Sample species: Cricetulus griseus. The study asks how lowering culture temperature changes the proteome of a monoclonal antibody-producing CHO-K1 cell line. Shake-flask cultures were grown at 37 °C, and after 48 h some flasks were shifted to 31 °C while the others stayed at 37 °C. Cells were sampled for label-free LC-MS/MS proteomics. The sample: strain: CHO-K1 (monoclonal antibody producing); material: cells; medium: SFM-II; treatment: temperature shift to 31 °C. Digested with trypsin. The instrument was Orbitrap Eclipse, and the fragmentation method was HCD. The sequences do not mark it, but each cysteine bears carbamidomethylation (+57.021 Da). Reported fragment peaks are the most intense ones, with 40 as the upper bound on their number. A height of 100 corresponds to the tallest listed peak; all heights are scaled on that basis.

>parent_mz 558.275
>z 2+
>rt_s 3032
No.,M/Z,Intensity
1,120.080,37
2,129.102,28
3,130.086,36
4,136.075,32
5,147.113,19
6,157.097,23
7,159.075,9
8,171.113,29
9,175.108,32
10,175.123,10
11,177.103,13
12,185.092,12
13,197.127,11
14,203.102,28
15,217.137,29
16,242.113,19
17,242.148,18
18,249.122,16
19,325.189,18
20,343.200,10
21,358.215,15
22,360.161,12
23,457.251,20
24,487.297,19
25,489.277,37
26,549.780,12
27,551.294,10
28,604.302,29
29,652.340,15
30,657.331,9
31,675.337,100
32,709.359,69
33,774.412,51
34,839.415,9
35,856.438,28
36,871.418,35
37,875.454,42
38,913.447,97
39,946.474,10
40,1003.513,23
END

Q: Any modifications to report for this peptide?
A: No reportable modification.

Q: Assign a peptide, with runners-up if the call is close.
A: TTGFGTNYVR
Estimated confidence: 0.99

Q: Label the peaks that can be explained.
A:
  120.080 imm F
  136.075 imm Y
  175.108 a2
  185.092 b2-18
  203.102 b2
  242.113 b3-18
  551.294 y4
  652.340 y5
  709.359 y6
  839.415 y7-17
  856.438 y7
  913.447 y8

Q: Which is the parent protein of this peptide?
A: 3-keto-steroid reductase/17-beta-hydroxysteroid dehydrogenase 7 (Hsd17b7, A0A8C2M2F1), residues 289 to 298.

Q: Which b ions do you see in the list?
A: b2.

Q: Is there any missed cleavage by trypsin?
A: Missed sites: 0.

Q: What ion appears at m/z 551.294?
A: The annotation at m/z 551.294 is y4, which stands for the last 4 residues (NYVR), charge 1+.